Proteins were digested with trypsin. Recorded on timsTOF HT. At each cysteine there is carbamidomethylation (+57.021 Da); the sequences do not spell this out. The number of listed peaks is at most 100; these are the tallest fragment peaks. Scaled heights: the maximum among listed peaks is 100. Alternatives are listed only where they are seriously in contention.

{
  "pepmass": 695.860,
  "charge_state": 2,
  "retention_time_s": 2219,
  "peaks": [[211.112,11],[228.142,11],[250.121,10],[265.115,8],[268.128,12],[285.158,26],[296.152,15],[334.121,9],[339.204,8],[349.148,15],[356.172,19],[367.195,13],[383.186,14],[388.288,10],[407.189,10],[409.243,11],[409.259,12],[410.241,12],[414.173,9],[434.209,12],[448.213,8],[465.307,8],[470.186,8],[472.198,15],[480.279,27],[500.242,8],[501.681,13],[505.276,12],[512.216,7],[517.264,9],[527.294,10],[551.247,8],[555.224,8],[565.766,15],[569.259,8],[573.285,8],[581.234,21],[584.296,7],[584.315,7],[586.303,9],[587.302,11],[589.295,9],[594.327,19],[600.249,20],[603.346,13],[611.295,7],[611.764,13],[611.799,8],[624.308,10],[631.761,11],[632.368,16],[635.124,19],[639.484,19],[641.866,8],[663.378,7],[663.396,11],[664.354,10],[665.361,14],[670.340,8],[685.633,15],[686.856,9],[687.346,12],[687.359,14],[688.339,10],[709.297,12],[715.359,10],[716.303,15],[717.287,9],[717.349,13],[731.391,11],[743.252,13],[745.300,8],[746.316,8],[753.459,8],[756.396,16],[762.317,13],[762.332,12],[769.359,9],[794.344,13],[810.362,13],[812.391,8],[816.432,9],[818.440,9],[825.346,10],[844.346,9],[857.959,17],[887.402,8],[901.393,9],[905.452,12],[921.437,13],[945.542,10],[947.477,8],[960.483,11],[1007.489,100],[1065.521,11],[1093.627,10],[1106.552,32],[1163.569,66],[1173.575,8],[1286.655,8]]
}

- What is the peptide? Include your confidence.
  NLGVSYYNAYVK (firm)

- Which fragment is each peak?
  268.128: b3-NH3, 285.158: b3, 349.148: YNA internal, 367.195: b4-NH3, 407.189: GVSY internal, 409.243: y3, 480.279: y4, 512.216: YYNA internal, 573.285: y10-H2O(2+), 594.327: y5, 686.856: p-H2O(2+), 687.346: p-NH3(2+), 687.359: p-H2O(2+) iso1, 1007.489: y8, 1106.552: y9, 1163.569: y10

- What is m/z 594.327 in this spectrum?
  The ion y5 gives the peak at m/z 594.327; it corresponds to the last 5 residues (NAYVK), charge 1+.

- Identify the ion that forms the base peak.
  The identity of the m/z 1007.489 peak is y8: the last 8 residues (SYYNAYVK), charge 1+.

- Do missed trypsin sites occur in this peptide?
  No missed sites.